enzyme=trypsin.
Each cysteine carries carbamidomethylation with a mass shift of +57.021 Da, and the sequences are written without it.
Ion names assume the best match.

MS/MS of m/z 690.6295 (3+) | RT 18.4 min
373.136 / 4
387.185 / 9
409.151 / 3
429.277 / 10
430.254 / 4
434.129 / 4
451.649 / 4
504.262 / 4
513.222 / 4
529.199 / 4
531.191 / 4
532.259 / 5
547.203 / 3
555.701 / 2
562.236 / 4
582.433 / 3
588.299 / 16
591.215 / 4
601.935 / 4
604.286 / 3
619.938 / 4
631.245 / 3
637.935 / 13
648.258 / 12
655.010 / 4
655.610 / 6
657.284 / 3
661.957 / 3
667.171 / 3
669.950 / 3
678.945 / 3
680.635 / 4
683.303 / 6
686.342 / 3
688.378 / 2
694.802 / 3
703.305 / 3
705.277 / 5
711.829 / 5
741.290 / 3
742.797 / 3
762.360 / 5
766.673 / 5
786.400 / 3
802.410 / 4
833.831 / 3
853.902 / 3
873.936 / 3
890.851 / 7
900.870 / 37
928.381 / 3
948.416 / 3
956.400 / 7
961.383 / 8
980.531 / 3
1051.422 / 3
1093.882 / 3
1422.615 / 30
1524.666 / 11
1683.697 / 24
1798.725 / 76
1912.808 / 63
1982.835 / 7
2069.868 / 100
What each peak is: 387.185: b4; 429.277: y4; 434.129: DCTG internal; 529.199: b5-H2O; 547.203: b5; 637.935: y17+++; 648.258: b6; 683.303: y12++; 688.378: y6; 703.305: y13-NH3++; 705.277: b7; 802.410: y7; 833.831: y15-NH3++; 890.851: y16-H2O++; 956.400: y17++; 1422.615: y13; 1683.697: y15; 1798.725: y16; 1982.835: y18; 2069.868: precursor
Best candidate: SALDCTGCGSCVNVCPGKK (confidence 0.99)
PTMs: only the fixed ones | Share of listed intensity explained: 55% | Bond coverage: 10 of 18 | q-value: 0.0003 | Observed mass: 2068.867 Da | Order not fixed by the main ion series: C8-V12, V14-C15, P16-K19